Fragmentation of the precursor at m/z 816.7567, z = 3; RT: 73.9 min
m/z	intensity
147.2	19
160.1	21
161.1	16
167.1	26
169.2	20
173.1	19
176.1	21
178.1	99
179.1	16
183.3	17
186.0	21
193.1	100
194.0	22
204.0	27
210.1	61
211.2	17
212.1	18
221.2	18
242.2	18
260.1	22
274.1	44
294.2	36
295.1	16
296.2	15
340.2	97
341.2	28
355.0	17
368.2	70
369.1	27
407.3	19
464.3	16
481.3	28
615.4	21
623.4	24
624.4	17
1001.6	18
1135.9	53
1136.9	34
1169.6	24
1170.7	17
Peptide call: [+57.0215]-YFIKPLGLTNQDEQEHALFK - low, 40%
Neutral mass: 2447.248 Da
Fragment matches: 147.2 [y1] | 294.2 [y2] | 407.3 [y3] | 615.4 [y5] | 1001.6 [y8] | 221.2 [b1] | 368.2 [b2] | 481.3 [b3] | 193.1 [a1] | 340.2 [a2]

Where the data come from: Proteins were cut into peptides with trypsin. Peptides were fragmented with HCD. Expect fragment mass errors of up to 0.5 m/z.